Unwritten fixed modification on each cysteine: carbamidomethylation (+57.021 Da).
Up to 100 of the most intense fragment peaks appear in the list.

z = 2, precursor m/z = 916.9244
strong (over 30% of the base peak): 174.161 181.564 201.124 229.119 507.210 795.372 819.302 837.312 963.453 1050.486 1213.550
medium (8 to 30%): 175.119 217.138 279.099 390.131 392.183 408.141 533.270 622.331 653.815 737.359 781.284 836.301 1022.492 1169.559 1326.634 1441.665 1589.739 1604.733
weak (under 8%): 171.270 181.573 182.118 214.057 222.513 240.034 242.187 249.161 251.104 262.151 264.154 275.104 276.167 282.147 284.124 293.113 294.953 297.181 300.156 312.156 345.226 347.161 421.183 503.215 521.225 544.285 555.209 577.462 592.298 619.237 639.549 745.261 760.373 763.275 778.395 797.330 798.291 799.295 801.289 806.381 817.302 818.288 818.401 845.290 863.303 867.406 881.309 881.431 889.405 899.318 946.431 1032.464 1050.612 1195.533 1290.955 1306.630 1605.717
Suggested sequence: VEYDIYSPEDNYK[Acetyl]R (99%)
Mods: acetylation on K13 | Calculated mass: 1831.8265 Da | Mass error: +4.2 ppm | Bonds covered: 10 of 13 | Organism: Saccharomyces cerevisiae
Fragment annotation:
175.12 → y1
345.23 → y2
622.33 → y4
737.36 → y5
963.45 → y7
1050.49 → y8
1213.55 → y9
1326.63 → y10
1441.67 → y11
1604.73 → y12
229.12 → b2
392.18 → b3
507.21 → b4
946.43 → y7-NH3
1195.53 → y9-H2O
201.12 → a2
251.10 → int(YS)
275.10 → int(EY-H2O)
279.10 → int(YD)
293.11 → int(EY)
390.13 → int(EYD-H2O)
408.14 → int(EYD)
521.23 → int(EYDI)
619.24 → int(PEDNY)

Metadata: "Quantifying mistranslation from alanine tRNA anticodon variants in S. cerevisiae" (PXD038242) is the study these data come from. This one is from Saccharomyces cerevisiae. Recorded for this sample: material: cells; medium: medium lacking leucine and uracil. The peptides result from digestion with trypsin. Measured on Orbitrap Eclipse (HCD).